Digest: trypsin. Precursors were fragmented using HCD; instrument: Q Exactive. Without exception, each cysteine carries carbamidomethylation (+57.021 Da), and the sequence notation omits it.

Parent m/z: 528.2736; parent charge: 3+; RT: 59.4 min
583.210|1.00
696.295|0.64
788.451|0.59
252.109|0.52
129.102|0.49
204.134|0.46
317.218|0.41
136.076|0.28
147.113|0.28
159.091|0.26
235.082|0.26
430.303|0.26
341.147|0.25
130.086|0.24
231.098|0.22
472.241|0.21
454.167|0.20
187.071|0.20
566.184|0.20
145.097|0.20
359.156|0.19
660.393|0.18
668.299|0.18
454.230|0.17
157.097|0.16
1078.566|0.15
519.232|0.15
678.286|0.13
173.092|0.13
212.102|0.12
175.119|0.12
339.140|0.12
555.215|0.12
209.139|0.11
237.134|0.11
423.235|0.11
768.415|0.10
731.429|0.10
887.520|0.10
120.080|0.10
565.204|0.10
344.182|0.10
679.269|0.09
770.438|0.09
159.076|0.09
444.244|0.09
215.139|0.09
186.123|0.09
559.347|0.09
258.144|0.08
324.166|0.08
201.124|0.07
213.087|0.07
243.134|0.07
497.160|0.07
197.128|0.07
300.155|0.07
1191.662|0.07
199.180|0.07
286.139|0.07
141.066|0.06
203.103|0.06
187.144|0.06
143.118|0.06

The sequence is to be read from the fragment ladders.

Neutral mass 1581.799 Da (precursor m/z 528.2736, 3+).

Take water plus a proton (19.018) as the start and read the y series from the C-terminus:
y1 147.113: +128.095 = K
y2 204.134: +57.021 = G
y3 317.218: +113.084 = L/I
y4 430.303: +113.085 = L/I
y5 559.347: +129.044 = E
y6 660.393: +101.046 = T
y7 731.429: +71.036 = A
y8 788.451: +57.022 = G
y9 887.520: +99.069 = V
From the end of the y ladder to the whole peptide (MH+): 695.29 = a stretch that the mass alone does not identify

Starting from a proton (1.007), the b series reads from the N-terminus:
b2 252.109: +251.102 = a gap that may be H + N (this step gives no order)
b3 339.140: +87.031 = S
b4 454.167: +115.027 = D
b5 583.210: +129.043 = E
b6 696.295: +113.085 = L/I

The steps fix <gap 251.102>SDELVGATELLGK, where a mass stands for residues that they leave open. I and L are not distinguished.

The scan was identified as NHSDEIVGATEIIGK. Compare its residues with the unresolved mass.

251.102 = NH (calculated 251.102)
Whole peptide: calculated 1581.800 Da, measured 1581.799.

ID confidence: almost certain
Fragment matches: 129.102 (y1-H2O), 130.086 (y1-NH3), 145.097 (internal AT-CO), 147.113 (y1), 157.097 (internal VG), 173.092 (internal AT), 186.123 (y2-H2O), 203.103 (internal TE-CO), 204.134 (y2), 213.087 (internal TE-H2O), 215.139 (internal EI-CO), 231.098 (internal TE), 235.082 (b2-NH3), 243.134 (internal EI), 252.109 (b2), 317.218 (y3), 339.140 (b3), 344.182 (internal TEI), 359.156 (internal GATE), 430.303 (y4), 454.167 (b4), 555.215 (a5), 559.347 (y5), 565.204 (b5-H2O), 566.184 (b5-NH3), 583.210 (b5), 660.393 (y6), 668.299 (a6), 678.286 (b6-H2O), 679.269 (b6-NH3), 696.295 (b6), 731.429 (y7), 770.438 (y8-H2O), 788.451 (y8), 887.520 (y9)